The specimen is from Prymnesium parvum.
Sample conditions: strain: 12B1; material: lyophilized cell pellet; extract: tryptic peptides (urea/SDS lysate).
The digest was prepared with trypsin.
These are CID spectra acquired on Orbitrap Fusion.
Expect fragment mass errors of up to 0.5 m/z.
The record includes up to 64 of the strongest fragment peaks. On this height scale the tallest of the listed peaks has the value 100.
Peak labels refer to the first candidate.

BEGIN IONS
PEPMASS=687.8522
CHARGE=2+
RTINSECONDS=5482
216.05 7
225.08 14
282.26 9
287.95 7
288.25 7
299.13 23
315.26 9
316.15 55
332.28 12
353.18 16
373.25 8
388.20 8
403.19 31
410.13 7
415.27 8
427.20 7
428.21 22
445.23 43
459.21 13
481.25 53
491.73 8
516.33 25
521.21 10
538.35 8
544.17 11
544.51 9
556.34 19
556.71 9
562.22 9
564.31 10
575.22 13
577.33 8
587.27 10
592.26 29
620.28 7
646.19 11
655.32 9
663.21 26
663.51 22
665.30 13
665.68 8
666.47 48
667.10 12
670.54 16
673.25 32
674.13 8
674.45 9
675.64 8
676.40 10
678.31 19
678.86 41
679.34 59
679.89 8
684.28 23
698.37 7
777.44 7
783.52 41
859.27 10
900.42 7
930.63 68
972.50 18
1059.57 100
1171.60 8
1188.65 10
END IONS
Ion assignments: 288.25 a2; 315.26 y3-NH3; 316.15 b2; 332.28 y3; 403.19 y4; 427.20 b3-H2O; 445.23 b3; 516.33 y5; 564.31 a4; 587.27 y6; 592.26 b4; 673.25 b5-H2O; 674.13 b5-H2O iso1; 679.34 prec-H2O++; 684.28 y7; 783.52 y8; 930.63 y9; 972.50 b8; 1059.57 y10; 1188.65 y11
Best candidate: WEEFVPALAQGK (confidence 99%)
PTMs: none
Elemental formula: C65H95N15O18
Monoisotopic mass: 1373.6980 Da
Bonds covered: 9 of 11
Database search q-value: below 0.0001
Protein match: proline--tRNA ligase (AB1Y20_000648, A0AB34K5F4)
Taxon: Prymnesium parvum
Observed mass: 1373.690 Da
Order taken from the database: Q10-K12